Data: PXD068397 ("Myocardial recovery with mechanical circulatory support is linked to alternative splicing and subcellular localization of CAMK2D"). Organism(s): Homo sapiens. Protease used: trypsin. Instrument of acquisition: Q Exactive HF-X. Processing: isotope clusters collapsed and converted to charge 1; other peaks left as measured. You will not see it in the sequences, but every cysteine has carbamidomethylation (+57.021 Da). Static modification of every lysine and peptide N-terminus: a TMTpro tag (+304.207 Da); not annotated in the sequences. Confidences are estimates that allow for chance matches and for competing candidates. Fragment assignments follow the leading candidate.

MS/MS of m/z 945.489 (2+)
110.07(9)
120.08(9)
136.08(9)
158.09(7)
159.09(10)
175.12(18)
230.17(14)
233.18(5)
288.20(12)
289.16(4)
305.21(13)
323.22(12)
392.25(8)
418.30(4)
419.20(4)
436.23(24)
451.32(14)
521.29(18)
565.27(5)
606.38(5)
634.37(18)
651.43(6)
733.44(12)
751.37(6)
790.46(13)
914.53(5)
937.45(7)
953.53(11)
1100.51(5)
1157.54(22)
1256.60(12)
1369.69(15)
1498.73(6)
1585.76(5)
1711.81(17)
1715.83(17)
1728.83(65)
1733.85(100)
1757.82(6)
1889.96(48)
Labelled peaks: 175.12: y(1) +R, 289.16: y(3) +GG, 436.23: y(4) +F, 565.27: y(5) +E, 751.37: y(7) +SV, 937.45: y(8) +W, 1100.51: y(9) +Y, 1157.54: y(10) +G, 1256.60: y(11) +V, 1369.69: y(12) +L, 1498.73: y(13) +E, 392.25: b(1) +S, 521.29: b(2) +E, 634.37: b(3) +L, 733.44: b(4) +V, 790.46: b(5) +G, 953.53: b(6) +Y, 158.09: y(1)-NH3, 419.20: y(4)-NH3, 606.38: a(3), 1889.96: p, 120.08: Imm-F, 136.08: Imm-Y, 159.09: Imm-W, 305.21: cleaved tag
Proposed sequence: SELVGYWSVEFGGR
Match probability: 99%
Modifications: only the fixed ones
Formula: C81[13C]7H129N19[15N]2O25
Monoisotopic mass: 1888.9644 Da
Intensity explained: 52%
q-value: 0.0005
Protein: Protein NipSnap homolog 3A (NIPSNAP3A, Q9UFN0)
Protein positions: 67-80
Taxon: Homo sapiens
Cleavage: one end was not made by the enzyme
Order not fixed by the main ion series: S8-V9